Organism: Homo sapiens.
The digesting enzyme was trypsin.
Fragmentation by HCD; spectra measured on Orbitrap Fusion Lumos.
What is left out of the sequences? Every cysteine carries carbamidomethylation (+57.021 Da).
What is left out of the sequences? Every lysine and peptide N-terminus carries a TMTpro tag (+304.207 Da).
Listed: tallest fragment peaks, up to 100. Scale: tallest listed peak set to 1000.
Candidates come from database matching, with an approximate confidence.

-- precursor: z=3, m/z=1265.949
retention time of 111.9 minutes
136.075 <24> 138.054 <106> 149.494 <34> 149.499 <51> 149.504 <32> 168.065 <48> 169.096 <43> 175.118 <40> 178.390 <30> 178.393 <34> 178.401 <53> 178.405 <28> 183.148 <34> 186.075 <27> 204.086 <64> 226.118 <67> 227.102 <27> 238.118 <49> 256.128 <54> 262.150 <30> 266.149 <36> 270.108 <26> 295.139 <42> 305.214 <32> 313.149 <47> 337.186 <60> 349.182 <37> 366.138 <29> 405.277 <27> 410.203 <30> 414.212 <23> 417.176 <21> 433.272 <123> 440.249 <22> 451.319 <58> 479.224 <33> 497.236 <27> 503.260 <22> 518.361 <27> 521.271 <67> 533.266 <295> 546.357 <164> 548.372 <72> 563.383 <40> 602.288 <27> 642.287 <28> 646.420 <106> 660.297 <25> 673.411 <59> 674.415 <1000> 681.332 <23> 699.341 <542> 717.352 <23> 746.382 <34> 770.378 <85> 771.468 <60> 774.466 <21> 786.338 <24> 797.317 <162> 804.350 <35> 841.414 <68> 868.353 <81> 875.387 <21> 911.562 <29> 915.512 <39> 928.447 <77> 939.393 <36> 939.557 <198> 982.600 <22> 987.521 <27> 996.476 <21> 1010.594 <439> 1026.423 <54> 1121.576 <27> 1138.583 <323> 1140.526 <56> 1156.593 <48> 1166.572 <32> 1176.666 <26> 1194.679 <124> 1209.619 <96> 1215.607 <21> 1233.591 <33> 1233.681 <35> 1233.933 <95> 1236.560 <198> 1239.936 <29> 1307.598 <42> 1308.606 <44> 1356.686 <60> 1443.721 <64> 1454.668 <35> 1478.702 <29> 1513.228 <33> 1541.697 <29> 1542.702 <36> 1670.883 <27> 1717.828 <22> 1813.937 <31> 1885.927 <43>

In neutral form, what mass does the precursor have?
Result 3794.825 Da; calc: (m/z − 1.00728) × 3.

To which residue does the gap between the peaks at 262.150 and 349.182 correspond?
The observed gap, 87.032, agrees with the residue mass of serine (S), 87.032.

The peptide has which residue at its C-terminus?
Arginine (R)

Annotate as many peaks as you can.
| m/z | ion |
|---|---|
| 175.12 | y1 |
| 262.15 | y2 |
| 349.18 | y3 |
| 533.27 | y5 |
| 797.32 | y7 |
| 868.35 | y8 |
| 939.39 | y9 |
| 1026.42 | y10 |
| 1236.56 | y12 |
| 1307.60 | y13 |
| 1454.67 | y14 |
| 1541.70 | y15 |
| 433.27 | b1 |
| 546.36 | b2 |
| 674.42 | b3 |
| 771.47 | b4 |
| 939.56 | b6 |
| 1010.59 | b7 |
| 1194.68 | b9 |
| 1813.94 | b15 |
| 602.29 | y6-98 |
| 699.34 | y7-98 |
| 770.38 | y8-98 |
| 841.41 | y9-98 |
| 928.45 | y10-98 |
| 521.27 | y11-98^2 |
| 1138.58 | y12-98 |
| 1209.62 | y13-98 |
| 1356.69 | y14-98 |
| 1443.72 | y15-98 |
| 1176.67 | b9-18 |
| 405.28 | a1 |
| 518.36 | a2 |
| 646.42 | a3 |
| 911.56 | a6 |
| 982.60 | a7 |
| 169.10 | internal-PA |
| 226.12 | internal-QP |
| 238.12 | internal-APS-18 |
| 256.13 | internal-APS |
| 266.15 | internal-PPA |
| 295.14 | internal-SPQ-18 |
| 313.15 | internal-SPQ |
| 337.19 | internal-PPAA |
| 410.20 | internal-PSPQ |
| 440.25 | internal-PLSAA |
| 497.24 | internal-PSPQS |
| 660.30 | internal-PSPQSY |
| 136.08 | imm Y |
| 305.21 | intact tag |
| 1308.61 | y13 M+1 |
| 1542.70 | y15 M+1 |

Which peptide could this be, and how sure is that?
QLQPPAAPSPQSYGSPASWSFAPLSAAPS(ph)PSSSR (prob. 99%)

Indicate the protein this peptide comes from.
Lysine-specific demethylase RSBN1L (RSBN1L, Q6PCB5), residues 68 to 101.